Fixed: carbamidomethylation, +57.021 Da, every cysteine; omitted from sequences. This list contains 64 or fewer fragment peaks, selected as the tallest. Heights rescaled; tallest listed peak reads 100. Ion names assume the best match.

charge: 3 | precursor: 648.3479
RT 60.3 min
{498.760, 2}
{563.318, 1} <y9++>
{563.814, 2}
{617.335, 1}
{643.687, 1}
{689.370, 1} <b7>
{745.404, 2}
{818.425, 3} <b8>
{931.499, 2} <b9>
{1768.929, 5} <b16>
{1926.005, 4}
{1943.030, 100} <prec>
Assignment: RVGGATFQ[Deamidated]IPMQIRPDR
Certainty: 90%
Calculated mass: 1942.0207 Da
Cleavages seen: 4 of 16
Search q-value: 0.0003
From protein: Small ribosomal subunit protein uS7 (rpsG, A5FMY4)
Residues: 81-97
Neutral mass: 1942.022 Da
Residues the ladder does not order: R1-F7, P10-D16

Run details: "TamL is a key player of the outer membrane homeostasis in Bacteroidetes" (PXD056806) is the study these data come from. This one is from Flavobacterium johnsoniae. Sample conditions: medium: CYE medium. Protease: trypsin. Mass spectrometer used: timsTOF Pro.